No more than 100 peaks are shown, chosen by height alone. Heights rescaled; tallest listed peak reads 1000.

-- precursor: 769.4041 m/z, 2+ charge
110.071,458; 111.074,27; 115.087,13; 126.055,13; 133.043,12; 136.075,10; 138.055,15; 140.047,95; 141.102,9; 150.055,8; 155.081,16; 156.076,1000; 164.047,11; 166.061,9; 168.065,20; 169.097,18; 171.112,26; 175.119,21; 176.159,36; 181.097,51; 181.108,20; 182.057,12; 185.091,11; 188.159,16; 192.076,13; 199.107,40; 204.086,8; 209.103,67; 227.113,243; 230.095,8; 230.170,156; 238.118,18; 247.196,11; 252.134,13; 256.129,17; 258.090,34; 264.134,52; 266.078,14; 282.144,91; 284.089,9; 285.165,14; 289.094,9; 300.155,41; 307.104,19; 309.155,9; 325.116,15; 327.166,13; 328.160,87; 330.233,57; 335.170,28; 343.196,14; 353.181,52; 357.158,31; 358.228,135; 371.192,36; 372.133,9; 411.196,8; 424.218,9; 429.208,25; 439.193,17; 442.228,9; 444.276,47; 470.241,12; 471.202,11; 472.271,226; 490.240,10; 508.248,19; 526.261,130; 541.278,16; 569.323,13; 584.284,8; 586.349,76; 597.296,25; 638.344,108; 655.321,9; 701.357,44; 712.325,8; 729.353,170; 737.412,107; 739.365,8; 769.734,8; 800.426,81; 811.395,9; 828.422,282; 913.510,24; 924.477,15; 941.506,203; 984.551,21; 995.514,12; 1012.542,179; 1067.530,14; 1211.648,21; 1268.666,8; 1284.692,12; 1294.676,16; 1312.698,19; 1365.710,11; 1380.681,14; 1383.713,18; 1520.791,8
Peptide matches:
* (tmt)-QNPC(cam)VLAPTTAH	very strong
Modifications: a TMT 6/10/11-plex tag on the N-terminus and carbamidomethylation on C4; Formula: C63[13C]4H109N18[15N]O20S; Monoisotopic mass: 1536.7922 Da; Precursor error: +1.0 ppm; Bond coverage: 11 of 11; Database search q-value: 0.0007; Termini: one end was not made by the enzyme
Ion assignments: Imm-H 110.071; Imm-H isotope 111.074; Imm-C(cam) 133.043; int AP-CO 141.102; y1 156.076; int AP 169.097; int PT-CO 171.112; int PT-H2O 181.097; int PT 199.107; y2-H2O 209.103; y2 227.113; int PC(cam)-CO 230.095; whole tag 230.170; int PC(cam) 258.090; int PTT-H2O 282.144; int PTT 300.155; y3 328.160; a1 330.233; int PC(cam)V 357.158; b1 358.228; int APTT 371.192; int NPC(cam) 372.133; y4-H2O 411.196; y4 429.208; a2 444.276; int PC(cam)VL 470.241; int NPC(cam)V 471.202; b2 472.271; y5-H2O 508.248; y5 526.261; int PC(cam)VLA 541.278; b3 569.323; y6 597.296; a4 701.357; b4-NH3 712.325; b4 729.353; a5 800.426; b5-NH3 811.395; b5 828.422; a6 913.510; b6-NH3 924.477; b6 941.506; a7 984.551; b7-NH3 995.514; b7 1012.542; b11-NH3 1365.710

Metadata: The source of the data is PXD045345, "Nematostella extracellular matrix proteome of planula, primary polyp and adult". The sample was obtained from Nematostella vectensis. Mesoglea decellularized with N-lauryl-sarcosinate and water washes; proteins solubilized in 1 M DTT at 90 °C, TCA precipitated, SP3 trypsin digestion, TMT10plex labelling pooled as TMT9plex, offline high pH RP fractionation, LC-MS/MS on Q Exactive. Recorded for this sample: material: decellularized mesoglea (extracellular matrix). Proteins were cut into peptides with trypsin. These spectra were measured on Q Exactive.